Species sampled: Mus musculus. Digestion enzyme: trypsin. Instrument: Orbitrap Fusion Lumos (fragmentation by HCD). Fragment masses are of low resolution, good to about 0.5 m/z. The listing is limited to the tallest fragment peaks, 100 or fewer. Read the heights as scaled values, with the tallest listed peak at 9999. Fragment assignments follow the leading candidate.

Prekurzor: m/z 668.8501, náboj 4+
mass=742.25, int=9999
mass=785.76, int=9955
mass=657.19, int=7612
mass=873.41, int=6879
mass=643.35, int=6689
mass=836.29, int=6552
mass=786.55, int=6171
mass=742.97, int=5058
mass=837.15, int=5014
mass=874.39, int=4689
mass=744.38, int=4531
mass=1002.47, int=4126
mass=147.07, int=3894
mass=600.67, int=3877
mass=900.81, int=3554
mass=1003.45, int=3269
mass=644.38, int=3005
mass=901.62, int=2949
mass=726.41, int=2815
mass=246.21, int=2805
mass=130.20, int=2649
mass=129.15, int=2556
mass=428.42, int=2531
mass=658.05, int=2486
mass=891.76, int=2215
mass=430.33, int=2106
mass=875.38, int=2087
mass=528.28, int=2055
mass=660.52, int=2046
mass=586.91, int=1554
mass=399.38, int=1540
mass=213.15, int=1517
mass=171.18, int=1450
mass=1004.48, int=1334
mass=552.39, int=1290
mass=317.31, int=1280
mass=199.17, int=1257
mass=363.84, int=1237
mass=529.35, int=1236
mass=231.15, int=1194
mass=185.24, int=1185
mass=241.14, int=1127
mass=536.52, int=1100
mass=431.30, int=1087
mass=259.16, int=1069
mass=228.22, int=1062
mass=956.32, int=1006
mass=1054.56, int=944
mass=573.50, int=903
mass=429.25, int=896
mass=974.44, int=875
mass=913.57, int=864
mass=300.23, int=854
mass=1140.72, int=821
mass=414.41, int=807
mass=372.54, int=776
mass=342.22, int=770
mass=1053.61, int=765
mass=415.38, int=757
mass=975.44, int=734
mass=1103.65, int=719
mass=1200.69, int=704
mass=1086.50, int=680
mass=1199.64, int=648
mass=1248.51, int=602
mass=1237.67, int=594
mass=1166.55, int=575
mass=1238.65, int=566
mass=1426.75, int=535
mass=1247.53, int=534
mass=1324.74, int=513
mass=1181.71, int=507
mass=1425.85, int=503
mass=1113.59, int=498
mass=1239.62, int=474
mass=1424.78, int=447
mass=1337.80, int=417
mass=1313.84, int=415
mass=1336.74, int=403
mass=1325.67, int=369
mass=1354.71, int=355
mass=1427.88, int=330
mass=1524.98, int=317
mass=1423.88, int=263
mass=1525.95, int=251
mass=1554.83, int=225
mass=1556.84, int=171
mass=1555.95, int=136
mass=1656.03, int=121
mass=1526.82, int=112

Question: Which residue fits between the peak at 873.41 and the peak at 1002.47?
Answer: Difference 129.06, in line with glutamate (E) (residue mass 129.04).

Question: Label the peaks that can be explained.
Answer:
147.07,y1
246.21,y2
317.31,y3
430.33,y4
1199.64,y10
657.19,y11^2
1425.85,y12
742.25,y13^2
785.76,y14^2
836.29,y15^2
900.81,y16^2
399.38,b3
528.28,b4
643.35,b5
744.38,b6
873.41,b7
1002.47,b8
1103.65,b9
552.39,b9^2
1247.53,b11
130.20,y1-17
228.22,y2-18
300.23,y3-17
1053.61,y9-17
1181.71,y10-18
891.76,y16-18^2
726.41,b6-18
1086.50,b9-17
913.57,b16-18^2
974.44,a8
129.15,a1 or y1-18
600.67,y16^3 or y10^2
644.38,b5 iso1
874.39,b7 iso1
1003.45,b8 iso1
1426.75,y12 iso1

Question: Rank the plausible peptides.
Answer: RLEEDTEETSGLLEQLRQDLAVK
Assignment confidence: 0.99

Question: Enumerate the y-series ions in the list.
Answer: y1, y2, y3, y4, y10, y11, y12, y13, y14, y15 and y16.